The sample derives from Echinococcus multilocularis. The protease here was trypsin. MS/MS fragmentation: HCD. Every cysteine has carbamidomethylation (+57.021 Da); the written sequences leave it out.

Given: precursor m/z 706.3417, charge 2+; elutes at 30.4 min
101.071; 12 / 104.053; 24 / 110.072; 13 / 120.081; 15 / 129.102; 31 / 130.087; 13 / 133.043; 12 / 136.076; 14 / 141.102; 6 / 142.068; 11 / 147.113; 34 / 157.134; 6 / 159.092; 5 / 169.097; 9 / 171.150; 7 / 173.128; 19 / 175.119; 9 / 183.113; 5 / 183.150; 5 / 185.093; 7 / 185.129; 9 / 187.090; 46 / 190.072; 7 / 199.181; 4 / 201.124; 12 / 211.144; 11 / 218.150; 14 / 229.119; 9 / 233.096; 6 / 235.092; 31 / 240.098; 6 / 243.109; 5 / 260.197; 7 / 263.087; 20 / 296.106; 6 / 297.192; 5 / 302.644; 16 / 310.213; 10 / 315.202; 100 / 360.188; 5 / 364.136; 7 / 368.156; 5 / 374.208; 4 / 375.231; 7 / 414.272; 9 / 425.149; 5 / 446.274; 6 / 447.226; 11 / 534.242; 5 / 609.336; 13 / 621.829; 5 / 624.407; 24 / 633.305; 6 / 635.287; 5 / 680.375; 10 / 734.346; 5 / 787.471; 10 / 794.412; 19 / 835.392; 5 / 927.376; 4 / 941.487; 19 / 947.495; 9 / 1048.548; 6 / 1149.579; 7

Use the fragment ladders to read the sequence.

With m/z 706.3417 and charge 2+, the precursor has a neutral mass of 1410.669 Da.

y ions: C-terminus first, starting mass water plus a proton (19.018):
y1 147.113: +128.095 = K
y2 218.150: +71.037 = A
y3 315.202: +97.052 = P
y4 414.272: +99.070 = V
y6 624.407: +210.135 = a gap that may be L/I + P (this step gives no order)
y7 787.471: +163.064 = Y
y8 947.495: +160.024 = C(+57.02)
y9 1048.548: +101.053 = T
Remainder from the last y ion to MH+: 363.13 = residues not identified by this step

b ladder from the N-terminus, baseline proton = 1.007:
b2 263.087: +262.080 = a gap that may be D + F, or D + M(+15.99), or M + M (this step gives no order)
b3 364.136: +101.049 = T

These steps get as far as (262.080 Da)TTCY(210.135 Da)VPAK, leaving the gaps open.

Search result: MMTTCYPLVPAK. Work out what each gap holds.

MM accounts for the 262.080 gap (calc. 262.081).
PL accounts for the 210.135 gap (calc. 210.137).
Calculated mass 1410.671 Da; observed 1410.669 Da.

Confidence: 0.99
Assigned peaks:
147.113,y1 +K
218.150,y2 +A
315.202,y3 +P
414.272,y4 +V
624.407,y6 +PL
787.471,y7 +Y
947.495,y8 +C
1048.548,y9 +T
263.087,b2 +MM
364.136,b3 +T
129.102,y1-H2O
130.087,y1-NH3
201.124,y2-NH3
297.192,y3-H2O
235.092,a2
141.102,internal-PA-CO
169.097,internal-PA
183.150,internal-PL-CO
211.144,internal-PL
233.096,internal-MT
310.213,internal-PLV
374.208,internal-YPL
425.149,internal-TCY
104.053,M immonium
133.043,C(cam) immonium
136.076,Y immonium
Probably mixed in: LDNQFNAYASIR (2+, m/z 706.36): y1 175.119, b2 229.119, y4 446.274, y5 609.336, y6 680.375, y7 794.412, y8 941.487